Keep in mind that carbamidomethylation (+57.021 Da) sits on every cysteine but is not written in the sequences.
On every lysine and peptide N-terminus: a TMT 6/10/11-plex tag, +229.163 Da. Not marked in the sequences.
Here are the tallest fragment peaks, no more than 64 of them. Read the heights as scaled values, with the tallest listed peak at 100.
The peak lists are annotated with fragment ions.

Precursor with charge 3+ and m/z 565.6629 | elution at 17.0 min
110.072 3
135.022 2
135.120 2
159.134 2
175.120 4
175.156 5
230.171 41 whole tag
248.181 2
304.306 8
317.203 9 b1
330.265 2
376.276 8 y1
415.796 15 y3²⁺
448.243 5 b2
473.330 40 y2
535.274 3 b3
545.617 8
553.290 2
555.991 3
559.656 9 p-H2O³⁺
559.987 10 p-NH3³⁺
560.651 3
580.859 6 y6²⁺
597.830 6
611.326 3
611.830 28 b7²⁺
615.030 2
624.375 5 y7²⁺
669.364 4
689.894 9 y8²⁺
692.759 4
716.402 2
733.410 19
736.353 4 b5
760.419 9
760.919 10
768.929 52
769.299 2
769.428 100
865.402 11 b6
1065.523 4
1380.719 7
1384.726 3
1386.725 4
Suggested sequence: SMSSNEKPK
ID confidence: 0.99
Modifications: only the fixed ones | Monoisotopic mass: 1693.9641 Da | Bonds covered: 7 of 8 | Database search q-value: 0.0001 | Organism: Rattus norvegicus | Observed mass: 1693.967 Da | Order not fixed by the main ion series: S4-N5

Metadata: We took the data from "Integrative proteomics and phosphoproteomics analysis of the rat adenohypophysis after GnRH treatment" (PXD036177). The specimen is from Rattus norvegicus. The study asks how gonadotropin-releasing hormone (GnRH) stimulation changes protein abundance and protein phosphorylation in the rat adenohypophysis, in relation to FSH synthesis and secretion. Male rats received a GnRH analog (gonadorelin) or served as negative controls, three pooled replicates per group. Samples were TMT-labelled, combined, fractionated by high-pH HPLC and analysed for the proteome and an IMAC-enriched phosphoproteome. Experimental condition: material: adenohypophysis; multiplexed conditions: negative control and GnRH (gonadorelin) treated. Digestion: trypsin. The fragmentation method was HCD, and the measurements were made on Q Exactive HF.